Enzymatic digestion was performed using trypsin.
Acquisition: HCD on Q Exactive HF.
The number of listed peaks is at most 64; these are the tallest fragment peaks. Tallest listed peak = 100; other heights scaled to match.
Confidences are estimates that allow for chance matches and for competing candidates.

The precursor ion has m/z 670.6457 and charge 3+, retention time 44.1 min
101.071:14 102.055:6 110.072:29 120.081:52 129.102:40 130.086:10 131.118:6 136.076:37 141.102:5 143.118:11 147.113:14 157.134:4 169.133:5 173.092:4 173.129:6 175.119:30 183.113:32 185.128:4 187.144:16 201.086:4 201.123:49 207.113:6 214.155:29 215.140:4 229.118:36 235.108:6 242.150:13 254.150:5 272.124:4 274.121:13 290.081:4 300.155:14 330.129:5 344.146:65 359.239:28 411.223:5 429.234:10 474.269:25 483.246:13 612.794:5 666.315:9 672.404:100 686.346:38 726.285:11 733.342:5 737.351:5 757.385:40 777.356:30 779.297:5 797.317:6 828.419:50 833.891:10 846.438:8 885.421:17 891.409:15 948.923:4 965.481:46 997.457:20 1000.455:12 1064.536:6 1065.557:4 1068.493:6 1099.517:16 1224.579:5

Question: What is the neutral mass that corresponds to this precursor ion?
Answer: The expression (m/z − 1.00728) × 3 evaluates to 2008.915 Da.

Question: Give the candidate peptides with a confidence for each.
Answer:
1. LDDIAEEC[Carbamidomethyl]VHAAPDDLAR	99%

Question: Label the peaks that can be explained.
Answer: 175.119 [y(1)] | 359.239 [y(3)] | 474.269 [y(4)] | 686.346 [y(6)] | 757.385 [y(7)] | 828.419 [y(8)] | 965.481 [y(9)] | 483.246 [y(9)^2] | 1064.536 [y(10)] | 1224.579 [y(11)] | 612.794 [y(11)^2] | 777.356 [y(14)^2] | 833.891 [y(15)^2] | 891.409 [y(16)^2] | 948.923 [y(17)^2] | 229.118 [b(2)] | 344.146 [b(3)] | 201.123 [a(2)] | 157.134 [IA-CO internal] | 173.092 [AE-CO internal] | 185.128 [IA internal] | 201.086 [AE internal] | 290.081 [EC[Carbamidomethyl] internal] | 300.155 [DIA internal] | 330.129 [AEE internal] | 102.055 [imm. E] | 110.072 [imm. H]

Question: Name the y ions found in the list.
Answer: y1, y3, y4, y6, y7, y8, y9, y10, y11, y14, y15, y16 and y17.

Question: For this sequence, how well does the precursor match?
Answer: Calculated m/z 670.6459 implies an error of -0.4 ppm.

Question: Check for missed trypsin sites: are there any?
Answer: None were missed.

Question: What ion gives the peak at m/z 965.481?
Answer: At m/z 965.481: y(9), corresponding to the last 9 residues (HAAPDDLAR), charge 1+.